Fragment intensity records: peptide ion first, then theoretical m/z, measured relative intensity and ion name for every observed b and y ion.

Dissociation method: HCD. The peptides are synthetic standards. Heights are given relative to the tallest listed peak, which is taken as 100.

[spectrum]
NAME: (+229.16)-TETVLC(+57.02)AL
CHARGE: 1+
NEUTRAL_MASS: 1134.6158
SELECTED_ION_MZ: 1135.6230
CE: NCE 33
m/z,Intensität (%),Zuordnung
660.377,100,b4
561.308,77,b3
773.461,69,b5
933.491,37,b6
460.260,35,b2
1004.528,18,b7
331.218,14,b1
363.170,3,y3

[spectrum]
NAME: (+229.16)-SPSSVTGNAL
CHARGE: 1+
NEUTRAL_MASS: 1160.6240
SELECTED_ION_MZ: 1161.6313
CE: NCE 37
m/z,Intensität (%),Zuordnung
317.202,100,b1
588.319,100,b4
687.387,45,b5
501.287,29,b3
959.500,29,b8
788.435,22,b6
845.436,16,y9
1030.537,7,b9
414.255,4,b2
475.251,2,y5
203.139,1,y2

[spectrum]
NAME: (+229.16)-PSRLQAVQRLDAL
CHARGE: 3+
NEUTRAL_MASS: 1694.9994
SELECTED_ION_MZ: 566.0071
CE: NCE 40
m/z,Intensität (%),Zuordnung
491.306,100,b7 2+
555.335,86,b8 2+
132.102,70,y1
441.772,62,b6 2+
715.410,62,y6
285.682,51,b3 2+
885.515,51,y8
814.478,41,y7
203.139,30,y2
406.253,30,b5 2+
414.255,30,b2
1013.574,24,y9
1126.658,16,y10
587.351,14,y5
747.441,8,b11 2+
641.883,5,y11 2+
685.399,5,y12 2+
882.536,5,b6
981.604,5,b7
1109.663,5,b8
342.224,3,b4 2+

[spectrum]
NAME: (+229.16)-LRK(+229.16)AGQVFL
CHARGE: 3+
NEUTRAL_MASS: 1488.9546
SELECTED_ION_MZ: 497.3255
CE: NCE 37
m/z,Intensität (%),Zuordnung
556.869,100,b6 2+
606.403,50,b7 2+
279.170,24,y2
492.840,21,b5 2+
132.102,15,y1
679.937,10,b8 2+
428.810,2,b3 2+
574.361,2,y8 2+
250.181,1,b2 2+
343.254,1,b1
499.355,1,b2
1112.730,1,b6

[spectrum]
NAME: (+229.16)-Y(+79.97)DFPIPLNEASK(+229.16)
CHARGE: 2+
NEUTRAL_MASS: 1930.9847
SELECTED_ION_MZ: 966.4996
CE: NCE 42
m/z,Intensität (%),Zuordnung
588.227,100,b2
735.295,37,b3
987.567,37,y7
463.308,22,y2
832.348,22,b4
376.276,21,y1
534.345,18,y3
473.200,15,b1
945.432,15,b5
777.430,11,y5
663.387,8,y4
890.514,4,y6
1197.704,4,y9
1100.651,2,y8
1344.772,1,y10

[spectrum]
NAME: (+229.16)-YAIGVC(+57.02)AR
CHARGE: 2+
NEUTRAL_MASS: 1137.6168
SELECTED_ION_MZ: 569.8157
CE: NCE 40
m/z,Intensität (%),Zuordnung
634.376,100,b4
175.119,84,y1
464.271,70,b2
393.234,54,b1
746.398,48,y7
577.355,42,b3
733.445,41,b5
562.277,31,y5
246.156,19,y2
675.361,18,y6
893.475,14,b6
406.187,9,y3
505.255,6,y4

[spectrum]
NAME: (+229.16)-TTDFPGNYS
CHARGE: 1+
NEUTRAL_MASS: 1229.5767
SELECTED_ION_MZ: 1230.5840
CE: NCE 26
m/z,Intensität (%),Zuordnung
547.292,100,b3
694.361,92,b4
1125.541,35,b8
962.478,30,b7
537.230,16,y5
684.299,8,y6
791.414,8,b5
848.435,8,b6
432.266,7,b2
331.218,6,b1
900.373,1,y8

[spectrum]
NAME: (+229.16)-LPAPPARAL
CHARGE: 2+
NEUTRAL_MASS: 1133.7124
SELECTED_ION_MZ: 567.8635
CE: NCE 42
m/z,Intensität (%),Zuordnung
792.473,100,y8
343.254,80,b1
511.344,66,b3
624.383,33,y6
527.330,11,y5
312.695,10,y6 2+
695.420,9,y7
466.798,8,b7 2+
440.307,7,b2
359.240,4,y3
132.102,3,y1
203.139,3,y2
430.277,2,y4
264.169,1,y5 2+
502.316,1,b8 2+

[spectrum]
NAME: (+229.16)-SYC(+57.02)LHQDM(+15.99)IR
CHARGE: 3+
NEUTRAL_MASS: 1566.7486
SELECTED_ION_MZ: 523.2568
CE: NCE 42
m/z,Intensität (%),Zuordnung
640.296,100,b3
480.266,63,b2
175.119,43,y1
753.380,41,b4
317.202,28,b1
567.266,28,b7 2+
445.723,17,b5 2+
288.203,13,y2
509.753,11,b6 2+
678.324,11,y5
408.195,6,y6 2+
435.238,6,y3
544.752,4,y8 2+
890.439,4,b5
815.383,2,y6

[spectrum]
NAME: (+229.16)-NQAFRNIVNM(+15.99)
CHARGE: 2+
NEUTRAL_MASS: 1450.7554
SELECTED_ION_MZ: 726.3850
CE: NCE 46
m/z,Intensität (%),Zuordnung
543.309,100,b3
472.272,70,b2
423.743,54,b5 2+
480.764,54,b6 2+
344.213,52,b1
690.377,39,b4
537.306,24,b7 2+
586.841,14,b8 2+
166.053,12,y1
280.096,9,y2
643.862,4,b9 2+
846.478,4,b5
960.521,4,b6
1073.605,2,b7